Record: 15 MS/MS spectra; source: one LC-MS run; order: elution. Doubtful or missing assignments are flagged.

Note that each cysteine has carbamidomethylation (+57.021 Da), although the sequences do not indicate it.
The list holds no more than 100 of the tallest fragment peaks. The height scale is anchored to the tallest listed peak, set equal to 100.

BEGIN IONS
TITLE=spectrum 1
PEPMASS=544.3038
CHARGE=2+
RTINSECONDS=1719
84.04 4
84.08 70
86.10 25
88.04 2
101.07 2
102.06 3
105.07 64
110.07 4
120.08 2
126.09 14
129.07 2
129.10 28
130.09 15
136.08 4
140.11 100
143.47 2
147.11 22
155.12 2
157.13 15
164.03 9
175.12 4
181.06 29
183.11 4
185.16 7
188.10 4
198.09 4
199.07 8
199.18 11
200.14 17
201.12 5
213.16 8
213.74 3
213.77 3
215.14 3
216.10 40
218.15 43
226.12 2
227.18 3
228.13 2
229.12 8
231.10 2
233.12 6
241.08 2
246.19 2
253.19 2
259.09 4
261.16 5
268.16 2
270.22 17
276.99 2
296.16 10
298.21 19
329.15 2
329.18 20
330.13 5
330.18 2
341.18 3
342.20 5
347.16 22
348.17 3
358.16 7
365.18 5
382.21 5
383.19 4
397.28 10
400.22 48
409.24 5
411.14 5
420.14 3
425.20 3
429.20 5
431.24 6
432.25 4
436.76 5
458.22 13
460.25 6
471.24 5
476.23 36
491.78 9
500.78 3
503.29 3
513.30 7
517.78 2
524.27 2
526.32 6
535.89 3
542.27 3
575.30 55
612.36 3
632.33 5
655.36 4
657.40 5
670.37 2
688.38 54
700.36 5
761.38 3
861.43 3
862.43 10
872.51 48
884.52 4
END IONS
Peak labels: 84.04 E-H2O immonium, 84.08 K-NH3 immonium, 86.10 L/I immonium, 101.07 Q immonium, 102.06 E immonium, 129.10 y1-H2O, 130.09 y1-NH3, 147.11 y1, 185.16 int LV-CO, 188.10 a2, 198.09 b2-H2O, 199.07 b2-NH3, 200.14 y2-H2O, 201.12 y2-NH3, 213.16 int LV, 216.10 b2, 218.15 y2, 229.12 int VE, 231.10 int EE-CO, 241.08 int EE-H2O, 259.09 int EE, 270.22 int K[Propionyl]L-CO, 298.21 int K[Propionyl]L, 329.18 y3-H2O, 330.13 int EEA, 342.20 int LVE, 358.16 int VEE, 382.21 b3-H2O, 383.19 b3-NH3, 397.28 int K[Propionyl]LV, 400.22 b3, 429.20 int VEEA, 436.76 y7^2, 458.22 y4-H2O, 471.24 b8^2, 476.23 y4, 491.78 y8-H2O^2, 513.30 b4, 526.32 int K[Propionyl]LVE, 575.30 y5, 612.36 b5, 670.37 y6-H2O, 688.38 y6, 872.51 y7
Interpretation: SQK[Propionyl]LVEEAK [fairly confident, 90%]
Mods: propionylation on K3; Protein match: GrpE protein homolog 1, mitochondrial (Grpel1, Q99LP6); Organism: Mus musculus; Measured neutral mass: 1086.593 Da

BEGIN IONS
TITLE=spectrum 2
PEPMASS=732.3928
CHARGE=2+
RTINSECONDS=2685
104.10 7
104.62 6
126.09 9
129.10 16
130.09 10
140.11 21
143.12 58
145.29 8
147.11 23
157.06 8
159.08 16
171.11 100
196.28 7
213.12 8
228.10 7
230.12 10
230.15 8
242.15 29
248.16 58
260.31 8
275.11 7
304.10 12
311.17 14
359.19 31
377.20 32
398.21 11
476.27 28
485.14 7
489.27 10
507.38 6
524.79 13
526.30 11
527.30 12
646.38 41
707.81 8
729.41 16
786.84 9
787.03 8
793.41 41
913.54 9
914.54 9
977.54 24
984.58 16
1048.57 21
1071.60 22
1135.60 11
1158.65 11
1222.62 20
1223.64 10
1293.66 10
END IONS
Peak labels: 129.10 y1-H2O, 130.09 y1-NH3, 143.12 a2, 147.11 y1, 159.08 int AS, 171.11 b2, 230.12 int AAS, 230.15 y2-H2O, 242.15 b3, 248.16 y2, 311.17 b4-H2O, 359.19 y3-H2O, 377.20 y3, 398.21 b5-H2O, 476.27 y4, 489.27 y8^2, 524.79 y9^2, 646.38 y6, 793.41 y7, 977.54 y8, 984.58 y9-CH4SO, 1048.57 y9, 1071.60 y10-CH4SO, 1135.60 y10, 1222.62 y11, 1293.66 y12
Interpretation: VAASSAK[Propionyl]M[Oxidation]GLVETK [fairly confident, 90%]
Mods: propionylation on K7 and oxidation on M8; Protein match: Methylglutaconyl-CoA hydratase, mitochondrial (Auh, Q9JLZ3); Organism: Mus musculus; Measured neutral mass: 1462.771 Da

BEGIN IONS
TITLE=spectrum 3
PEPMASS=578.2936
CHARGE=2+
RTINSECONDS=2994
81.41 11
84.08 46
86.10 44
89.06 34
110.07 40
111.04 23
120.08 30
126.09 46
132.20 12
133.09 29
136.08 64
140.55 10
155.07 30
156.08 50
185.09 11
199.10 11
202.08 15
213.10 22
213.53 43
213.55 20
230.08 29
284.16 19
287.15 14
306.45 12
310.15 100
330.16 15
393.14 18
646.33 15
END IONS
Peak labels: 86.10 L/I immonium, 110.07 H immonium, 126.09 K(ac)-NH3 immonium, 136.08 Y immonium, 156.08 y1, 202.08 a2, 213.10 y2, 230.08 b2, 310.15 y3, 393.14 b3
Interpretation: NDYVK[Acetyl]ALPGH [confident, 99%]
Mods: acetylation on K5; Measured neutral mass: 1154.573 Da; Specificity: one end was not made by the enzyme

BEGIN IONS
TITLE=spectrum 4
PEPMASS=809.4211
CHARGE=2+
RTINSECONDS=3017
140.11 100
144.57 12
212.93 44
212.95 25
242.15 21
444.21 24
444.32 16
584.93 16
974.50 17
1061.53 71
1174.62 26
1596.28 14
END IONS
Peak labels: 444.21 b4, 444.32 y3, 974.50 y8, 1061.53 y9, 1174.62 y10
Interpretation: SDGK[Propionyl]ISEQSDAK[Propionyl]LK [doubtful, 35%] or something else [leaning, 65%]
Measured neutral mass: 1616.828 Da

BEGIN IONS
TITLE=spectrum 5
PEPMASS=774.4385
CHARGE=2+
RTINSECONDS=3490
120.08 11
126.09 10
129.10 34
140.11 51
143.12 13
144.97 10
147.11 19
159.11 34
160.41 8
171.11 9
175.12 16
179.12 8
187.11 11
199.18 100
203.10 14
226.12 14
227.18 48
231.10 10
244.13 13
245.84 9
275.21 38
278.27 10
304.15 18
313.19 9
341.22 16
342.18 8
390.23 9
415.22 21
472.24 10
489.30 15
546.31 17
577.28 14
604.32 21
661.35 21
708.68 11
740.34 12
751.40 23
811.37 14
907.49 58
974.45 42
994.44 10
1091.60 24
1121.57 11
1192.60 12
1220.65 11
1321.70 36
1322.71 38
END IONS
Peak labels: 120.08 F immonium, 129.10 y1-H2O, 147.11 y1, 199.18 a2, 203.10 int TE-CO, 227.18 b2, 231.10 int TE, 275.21 y2, 390.23 y3, 415.22 int TEK[Propionyl], 472.24 int TEK[Propionyl]G, 489.30 y4, 546.31 y9^2, 604.32 y5, 661.35 y11^2, 751.40 y6, 907.49 y8, 1091.60 y9, 1220.65 y10, 1321.70 y11, 1322.71 y11 iso1
Interpretation: IITEK[Propionyl]GVFDVDKK [fairly confident, 90%]
Mods: propionylation on K5; Protein match: Succinyl-CoA:3-ketoacid coenzyme A transferase 1, mitochondrial (Oxct1, Q9D0K2); Organism: Mus musculus; Measured neutral mass: 1546.862 Da

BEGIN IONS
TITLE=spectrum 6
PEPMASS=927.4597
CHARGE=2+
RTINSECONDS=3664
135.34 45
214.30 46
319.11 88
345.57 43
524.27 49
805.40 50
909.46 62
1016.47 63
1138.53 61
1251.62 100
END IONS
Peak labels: 319.11 b3, 524.27 y4, 909.46 y8, 1138.53 y10, 1251.62 y11
Interpretation: GNM[Oxidation]VK[Propionyl]LNDGSQITFEK picked at isotope +1 [tentative, 40%] or something else [tentative, 60%]
Measured neutral mass: 1852.905 Da (M+1 peak)

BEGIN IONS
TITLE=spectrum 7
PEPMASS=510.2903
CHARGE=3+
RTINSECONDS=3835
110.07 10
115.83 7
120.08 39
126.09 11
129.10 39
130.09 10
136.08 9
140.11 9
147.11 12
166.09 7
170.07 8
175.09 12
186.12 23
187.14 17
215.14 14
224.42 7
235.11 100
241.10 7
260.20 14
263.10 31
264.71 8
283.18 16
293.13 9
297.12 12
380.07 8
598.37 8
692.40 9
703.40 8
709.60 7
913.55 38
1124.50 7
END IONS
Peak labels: 120.08 F immonium, 129.10 y1-H2O, 130.09 y1-NH3, 147.11 y1, 186.12 int GK, 235.11 a2, 260.20 y2, 263.10 b2, 283.18 int PGK, 598.37 y10^2, 703.40 y5, 913.55 y7
Interpretation: DFAPGKPLK[Propionyl]CVIK [fairly confident, 85%] or something else [doubtful, 15%]
Mods: propionylation on K9; Protein match: Aconitate hydratase, mitochondrial (Aco2, Q99KI0); Organism: Mus musculus; Measured neutral mass: 1527.849 Da

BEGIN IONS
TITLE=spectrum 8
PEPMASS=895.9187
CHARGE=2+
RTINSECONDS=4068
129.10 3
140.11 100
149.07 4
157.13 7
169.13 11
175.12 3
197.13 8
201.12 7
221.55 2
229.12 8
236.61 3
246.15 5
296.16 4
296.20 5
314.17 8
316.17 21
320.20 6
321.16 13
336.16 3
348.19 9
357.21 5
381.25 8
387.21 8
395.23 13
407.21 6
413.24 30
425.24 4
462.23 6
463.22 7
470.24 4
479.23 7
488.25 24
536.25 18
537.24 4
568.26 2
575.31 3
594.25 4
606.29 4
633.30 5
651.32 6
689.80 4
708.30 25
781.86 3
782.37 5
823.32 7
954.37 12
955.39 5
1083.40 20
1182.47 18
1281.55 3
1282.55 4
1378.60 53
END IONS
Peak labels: 169.13 int PV-CO, 175.12 y1, 197.13 int PV, 201.12 a2, 229.12 b2, 296.16 int EK[Propionyl]-H2O, 296.20 int PVV, 314.17 int EK[Propionyl], 381.25 int K[Propionyl]PV, 395.23 b3-H2O, 407.21 y3, 413.24 b3, 425.24 int PVVE, 536.25 y4, 689.80 y12^2, 708.30 y6, 781.86 y13^2, 782.37 y13^2 iso1, 823.32 y7, 954.37 y8, 1083.40 y9, 1182.47 y10, 1281.55 y11, 1282.55 y11 iso1, 1378.60 y12
Interpretation: VEK[Propionyl]PVVEMDGDEMTR [fairly confident, 90%]
Mods: propionylation on K3; Protein match: Isocitrate dehydrogenase [NADP], mitochondrial (Idh2, P54071); Organism: Mus musculus; Measured neutral mass: 1789.823 Da

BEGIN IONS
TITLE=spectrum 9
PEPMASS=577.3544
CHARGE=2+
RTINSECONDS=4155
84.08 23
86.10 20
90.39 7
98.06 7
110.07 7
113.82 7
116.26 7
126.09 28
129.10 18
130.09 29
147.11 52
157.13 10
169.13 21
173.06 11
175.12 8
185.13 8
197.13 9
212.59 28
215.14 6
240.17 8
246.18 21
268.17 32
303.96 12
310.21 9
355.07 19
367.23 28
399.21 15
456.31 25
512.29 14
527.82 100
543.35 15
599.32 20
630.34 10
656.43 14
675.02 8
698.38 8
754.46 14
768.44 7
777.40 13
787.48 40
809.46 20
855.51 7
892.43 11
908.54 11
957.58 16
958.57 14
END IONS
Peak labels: 84.08 K-NH3 immonium, 86.10 L/I immonium, 126.09 K(ac)-NH3 immonium, 129.10 y1-H2O, 130.09 y1-NH3, 147.11 y1, 169.13 a2, 197.13 b2, 240.17 int PK[Acetyl]-CO, 246.18 y2, 268.17 int PK[Acetyl], 310.21 int PLV, 367.23 b3, 399.21 int PK[Acetyl]M, 456.31 y4, 512.29 int PK[Acetyl]ML, 527.82 y9^2, 543.35 y5, 599.32 int PK[Acetyl]MLS, 656.43 y6, 698.38 b6, 787.48 y7, 908.54 b8, 957.58 y8
Interpretation: VPK[Acetyl]MLSPLVK [confident, 99%]
Mods: acetylation on K3; Protein match: Phosphopantothenate--cysteine ligase (Ppcs, Q8VDG5); Organism: Mus musculus; Measured neutral mass: 1152.694 Da; Specificity: one end was not made by the enzyme

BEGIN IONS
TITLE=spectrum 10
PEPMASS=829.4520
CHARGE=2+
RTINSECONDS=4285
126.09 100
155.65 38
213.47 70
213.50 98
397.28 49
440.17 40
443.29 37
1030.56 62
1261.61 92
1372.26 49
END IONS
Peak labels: no assignments
Interpretation: unknown
Measured neutral mass: 1656.889 Da

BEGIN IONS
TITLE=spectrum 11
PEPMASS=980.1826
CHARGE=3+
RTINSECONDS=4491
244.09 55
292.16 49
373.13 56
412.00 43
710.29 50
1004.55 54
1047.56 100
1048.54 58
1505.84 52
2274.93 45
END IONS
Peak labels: 244.09 b2, 373.13 b3, 1004.55 y8, 1505.84 y12
Interpretation: NEESLVFVQTDK[Acetyl]PIYKPEQTVKFR picked at isotope +1 [tentative, 55%] or something else [tentative, 45%]
Measured neutral mass: 2937.526 Da (M+1 peak)

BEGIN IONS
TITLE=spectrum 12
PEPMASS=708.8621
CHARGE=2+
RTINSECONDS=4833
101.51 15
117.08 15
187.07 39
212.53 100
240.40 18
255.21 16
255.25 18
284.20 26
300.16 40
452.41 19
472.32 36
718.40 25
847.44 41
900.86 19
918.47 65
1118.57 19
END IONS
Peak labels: 187.07 b2, 300.16 b3, 472.32 y3, 718.40 y5, 847.44 y6, 918.47 y7
Interpretation: DAIAQAEMDLK[Propionyl]R [fairly confident, 90%]
Mods: propionylation on K11; Protein match: Calcium uniporter protein, mitochondrial (Mcu, Q3UMR5); Organism: Mus musculus; Measured neutral mass: 1415.710 Da

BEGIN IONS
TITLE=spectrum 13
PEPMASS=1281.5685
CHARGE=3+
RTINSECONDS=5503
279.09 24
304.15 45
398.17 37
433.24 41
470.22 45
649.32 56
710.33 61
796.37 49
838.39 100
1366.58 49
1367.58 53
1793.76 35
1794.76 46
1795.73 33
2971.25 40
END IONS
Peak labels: no assignments
Interpretation: no confident match
Measured neutral mass: 3841.684 Da

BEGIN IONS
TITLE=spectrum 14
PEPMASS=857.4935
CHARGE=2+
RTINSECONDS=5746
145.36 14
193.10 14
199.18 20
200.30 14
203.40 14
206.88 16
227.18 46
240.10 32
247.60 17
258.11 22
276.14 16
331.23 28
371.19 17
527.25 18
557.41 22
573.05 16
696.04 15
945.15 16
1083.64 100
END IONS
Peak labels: 199.18 a2, 227.18 b2, 240.10 int EQ-H2O, 258.11 int EQ, 276.14 int QF, 331.23 y2, 371.19 int LEQ, 527.25 int PGGSID, 557.41 y4, 1083.64 y10
Interpretation: ILEQFPGGSIDLLK[Propionyl]K [doubtful, 30%] or ILEQFPGGSIDLLKK[Propionyl] [doubtful, 5%] or something else [leaning, 65%]
Measured neutral mass: 1712.972 Da

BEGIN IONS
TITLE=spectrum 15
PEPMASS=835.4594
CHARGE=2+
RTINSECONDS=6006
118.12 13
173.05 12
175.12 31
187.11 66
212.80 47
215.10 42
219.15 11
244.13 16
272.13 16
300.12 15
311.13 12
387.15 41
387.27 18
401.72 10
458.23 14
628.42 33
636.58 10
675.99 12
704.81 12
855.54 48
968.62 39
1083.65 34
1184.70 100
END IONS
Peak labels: 173.05 int DG, 175.12 y1, 187.11 a2, 215.10 b2, 272.13 int VDG, 387.15 b4, 387.27 y3, 628.42 y5, 855.54 y7, 968.62 y8, 1083.65 y9, 1184.70 y10
Interpretation: DVDGVTDINLGK[Propionyl]LVR [fairly confident, 90%]
Mods: propionylation on K12; Protein match: Monofunctional C1-tetrahydrofolate synthase, mitochondrial (Mthfd1l, Q3V3R1); Organism: Mus musculus; Measured neutral mass: 1668.904 Da

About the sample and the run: Sample: Mus musculus. Urea lysis, reduction, alkylation, trypsin digestion; acetyl-lysine peptide immunoaffinity enrichment (PTMScan kit); label-free nano-LC (C18, 170 min gradient) on Q Exactive HF, positive mode, data-dependent top 10 acquisition. enzyme=trypsin. Measurements were performed with Q Exactive HF as the instrument.